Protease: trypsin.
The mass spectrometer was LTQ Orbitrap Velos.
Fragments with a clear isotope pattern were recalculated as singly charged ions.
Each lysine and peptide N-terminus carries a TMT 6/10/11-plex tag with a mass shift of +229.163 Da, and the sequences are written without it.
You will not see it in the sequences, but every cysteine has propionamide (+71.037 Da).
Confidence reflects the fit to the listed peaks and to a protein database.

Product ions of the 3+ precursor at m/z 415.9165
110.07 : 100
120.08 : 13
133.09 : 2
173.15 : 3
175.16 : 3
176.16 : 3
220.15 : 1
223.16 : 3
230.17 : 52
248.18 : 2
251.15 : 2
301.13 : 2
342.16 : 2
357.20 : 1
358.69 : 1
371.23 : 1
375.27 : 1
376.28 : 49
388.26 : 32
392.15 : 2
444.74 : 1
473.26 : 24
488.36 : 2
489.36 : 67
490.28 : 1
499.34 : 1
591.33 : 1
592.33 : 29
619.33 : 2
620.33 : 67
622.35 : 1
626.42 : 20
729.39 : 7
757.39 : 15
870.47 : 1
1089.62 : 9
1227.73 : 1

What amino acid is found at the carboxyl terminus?
Lysine, i.e. K.

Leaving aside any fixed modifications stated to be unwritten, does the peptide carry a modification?
No, nothing to report.

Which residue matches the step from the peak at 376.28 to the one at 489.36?
For a gap of 113.08, the match is leucine or isoleucine (L/I), with residue mass 113.08.

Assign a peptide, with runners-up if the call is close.
  ADGFHLK, highly likely

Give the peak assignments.
376.28 = y1, 489.36 = y2, 626.42 = y3, 473.26 = b3, 620.33 = b4, 757.39 = b5, 870.47 = b6, 592.33 = a4, 729.39 = a5, 223.16 = HL-CO internal, 251.15 = HL internal, 342.16 = GFH internal, 110.07 = H immonium, 120.08 = F immonium, 230.17 = whole tag

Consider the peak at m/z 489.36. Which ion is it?
At m/z 489.36 the ion is y2, which denotes the last 2 residues (LK), charge 1+.